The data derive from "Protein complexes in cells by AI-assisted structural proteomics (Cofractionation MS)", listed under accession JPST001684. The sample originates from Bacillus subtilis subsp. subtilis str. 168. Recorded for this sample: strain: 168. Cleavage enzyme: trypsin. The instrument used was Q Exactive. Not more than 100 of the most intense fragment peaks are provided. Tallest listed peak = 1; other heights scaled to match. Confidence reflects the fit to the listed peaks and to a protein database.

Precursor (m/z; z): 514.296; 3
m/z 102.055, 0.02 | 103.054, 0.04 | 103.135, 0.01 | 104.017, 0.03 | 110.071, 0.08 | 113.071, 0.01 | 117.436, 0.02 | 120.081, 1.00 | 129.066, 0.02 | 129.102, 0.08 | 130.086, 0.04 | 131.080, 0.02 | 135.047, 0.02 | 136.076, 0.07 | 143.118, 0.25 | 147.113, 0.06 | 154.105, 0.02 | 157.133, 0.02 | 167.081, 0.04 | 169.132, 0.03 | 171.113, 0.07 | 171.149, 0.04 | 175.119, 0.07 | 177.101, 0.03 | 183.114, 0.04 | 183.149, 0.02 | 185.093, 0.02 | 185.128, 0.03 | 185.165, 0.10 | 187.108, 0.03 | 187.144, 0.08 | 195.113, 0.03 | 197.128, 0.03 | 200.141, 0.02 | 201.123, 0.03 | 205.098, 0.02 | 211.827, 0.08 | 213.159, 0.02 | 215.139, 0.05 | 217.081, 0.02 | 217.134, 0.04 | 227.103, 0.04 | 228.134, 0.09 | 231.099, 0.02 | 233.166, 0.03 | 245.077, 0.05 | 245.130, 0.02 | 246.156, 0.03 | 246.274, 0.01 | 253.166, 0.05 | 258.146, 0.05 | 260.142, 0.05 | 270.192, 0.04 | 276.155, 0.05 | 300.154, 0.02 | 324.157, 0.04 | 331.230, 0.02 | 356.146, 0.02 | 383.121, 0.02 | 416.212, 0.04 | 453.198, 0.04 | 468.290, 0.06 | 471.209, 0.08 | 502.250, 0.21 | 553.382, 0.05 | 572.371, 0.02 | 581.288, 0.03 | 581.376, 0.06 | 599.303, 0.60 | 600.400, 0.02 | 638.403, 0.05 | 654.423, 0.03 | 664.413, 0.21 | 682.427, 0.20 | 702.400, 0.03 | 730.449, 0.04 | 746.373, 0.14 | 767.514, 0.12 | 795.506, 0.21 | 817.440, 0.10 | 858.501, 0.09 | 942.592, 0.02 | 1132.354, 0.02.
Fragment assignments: 147.113 [y1], 276.155 [y2], 502.250 [y4], 599.303 [y5], 300.154 [y5^2], 746.373 [y6], 270.192 [b2], 468.290 [b4], 581.376 [b5], 682.427 [b6], 795.506 [b7], 129.102 [y1-H2O], 130.086 [y1-NH3], 258.146 [y2-H2O], 581.288 [y5-H2O], 253.166 [b2-NH3], 175.119 [b3-H2O^2], 664.413 [b6-H2O], 553.382 [a5], 767.514 [a7], 187.144 [int. TI-CO], 195.113 [int. PP], 197.128 [int. TI-H2O], 215.139 [int. TI], 217.134 [int. FP-CO], 227.103 [int. PE], 245.130 [int. FP], 324.157 [int. PPE], 356.146 [int. PEE], 453.198 [int. PPEE], 102.055 [Imm-E], 120.081 [Imm-F]
Candidate: IRPTITIFPPEEK
Confidence: 99%
Not ruled out: none in contention
Theoretical neutral mass: 1539.8661 Da
Cleavages seen: 9 of 12
Measured neutral mass: 1539.866 Da
Stretches of unproven order: I1-R2, P3-T4, P10-E11